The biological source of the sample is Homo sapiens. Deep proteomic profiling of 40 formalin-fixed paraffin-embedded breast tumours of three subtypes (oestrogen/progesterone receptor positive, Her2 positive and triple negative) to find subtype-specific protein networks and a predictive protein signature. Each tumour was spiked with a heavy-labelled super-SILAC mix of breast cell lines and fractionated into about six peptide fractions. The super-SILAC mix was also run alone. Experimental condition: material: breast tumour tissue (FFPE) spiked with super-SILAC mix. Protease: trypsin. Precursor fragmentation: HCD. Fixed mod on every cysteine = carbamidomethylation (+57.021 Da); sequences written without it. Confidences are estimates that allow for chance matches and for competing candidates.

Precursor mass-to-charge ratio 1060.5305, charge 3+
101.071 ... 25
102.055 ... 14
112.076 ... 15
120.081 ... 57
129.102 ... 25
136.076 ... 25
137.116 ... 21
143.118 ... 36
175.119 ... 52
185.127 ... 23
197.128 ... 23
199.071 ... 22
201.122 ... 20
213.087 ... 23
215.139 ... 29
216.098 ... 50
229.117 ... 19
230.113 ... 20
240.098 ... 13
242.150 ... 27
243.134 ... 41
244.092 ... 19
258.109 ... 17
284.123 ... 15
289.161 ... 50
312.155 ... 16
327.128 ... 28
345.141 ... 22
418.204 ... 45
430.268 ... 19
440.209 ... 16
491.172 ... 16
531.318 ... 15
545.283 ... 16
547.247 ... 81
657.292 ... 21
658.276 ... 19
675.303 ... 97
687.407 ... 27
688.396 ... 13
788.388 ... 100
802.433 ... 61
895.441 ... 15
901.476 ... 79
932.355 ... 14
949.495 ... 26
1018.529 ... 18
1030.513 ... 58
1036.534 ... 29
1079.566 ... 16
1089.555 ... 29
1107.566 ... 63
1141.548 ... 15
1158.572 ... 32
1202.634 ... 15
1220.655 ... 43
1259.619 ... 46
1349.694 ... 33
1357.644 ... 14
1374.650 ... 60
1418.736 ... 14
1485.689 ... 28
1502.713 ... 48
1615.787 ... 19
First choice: SSKLTK[Acetyl]DFSALESQLQDTQELLQEENR [0.65]; alternatively [Acetyl]-SSKLTKDFSALESQLQDTQELLQEENR [0.25]
The fragments leave the site open.
Protein's organism: Homo sapiens
Measured neutral mass: 3178.570 Da
Annotated peaks for the first candidate:
- Q immonium, 101.07
- E immonium, 102.06
- F immonium, 120.08
- K(ac) immonium, 143.12
- y1, 175.12
- int AL, 185.13
- int LT-H2O, 197.13
- int LT, 215.14
- int SQ, 216.10
- int TQ, 230.11
- int QE-H2O, 240.10
- int QL, 242.15
- int LE, 243.13
- int QD, 244.09
- int QE, 258.11
- y2, 289.16
- int ESQ-H2O, 327.13
- int ESQ, 345.14
- y3, 418.20
- int SKLT, 430.27
- b10-H2O^2+, 545.28
- y4, 547.25
- y5-H2O, 657.29
- y5-NH3, 658.28
- y5, 675.30
- b6, 687.41
- y6, 788.39
- b7, 802.43
- y7, 901.48
- b8, 949.50
- b9-H2O, 1018.53
- y8, 1030.51
- b9, 1036.53
- a10, 1079.57
- b10-H2O, 1089.56
- b10, 1107.57
- y9-NH3, 1141.55
- y9, 1158.57
- b11-H2O, 1202.63
- b11, 1220.66
- y10, 1259.62
- b12, 1349.69
- y11, 1374.65
- b13-H2O, 1418.74
- y12-NH3, 1485.69
- y12, 1502.71
- y13, 1615.79